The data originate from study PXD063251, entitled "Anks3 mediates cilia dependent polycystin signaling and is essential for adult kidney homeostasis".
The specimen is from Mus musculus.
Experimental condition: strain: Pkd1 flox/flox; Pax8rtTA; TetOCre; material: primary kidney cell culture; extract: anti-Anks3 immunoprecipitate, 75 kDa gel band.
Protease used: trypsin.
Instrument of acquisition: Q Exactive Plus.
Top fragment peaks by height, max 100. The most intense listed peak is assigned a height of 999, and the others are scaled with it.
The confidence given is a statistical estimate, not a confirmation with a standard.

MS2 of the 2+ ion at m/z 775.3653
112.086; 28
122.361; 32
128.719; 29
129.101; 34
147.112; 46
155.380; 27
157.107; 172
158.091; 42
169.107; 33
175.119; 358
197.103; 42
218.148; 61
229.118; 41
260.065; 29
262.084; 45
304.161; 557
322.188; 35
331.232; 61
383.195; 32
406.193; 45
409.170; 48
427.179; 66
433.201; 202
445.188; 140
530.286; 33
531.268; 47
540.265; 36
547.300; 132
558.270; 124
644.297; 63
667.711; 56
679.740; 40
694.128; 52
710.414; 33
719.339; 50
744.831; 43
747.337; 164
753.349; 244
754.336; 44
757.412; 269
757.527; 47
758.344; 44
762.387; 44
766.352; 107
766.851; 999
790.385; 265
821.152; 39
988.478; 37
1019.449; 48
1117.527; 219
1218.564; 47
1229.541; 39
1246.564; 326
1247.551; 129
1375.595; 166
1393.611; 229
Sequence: RGPGYTSAPTEEER [99%]
Calculated monoisotopic mass: 1548.7168 Da | Backbone bonds with an ion: 8 of 13 | Protein's organism: Mus musculus | Measured neutral mass: 1548.716 Da | Residues the ladder does not order: G2-Y5, T6-S7, P9-T10
Assigned peaks: 175.119 is y1, 304.161 is y2, 433.201 is y3, 1019.449 is y9, 1393.611 is y13, 531.268 is b5, 719.339 is b7, 790.385 is b8, 988.478 is b10, 1117.527 is b11, 1246.564 is b12, 1375.595 is b13, 157.107 is y1-H2O, 158.091 is y1-NH3, 197.103 is b2-NH3, 1229.541 is b12-NH3, 762.387 is a8, 1218.564 is a12, 766.352 is precursor-H2O++, 766.851 is precursor-NH3++, 409.170 is int. GYTS, 112.086 is imm. R-NH3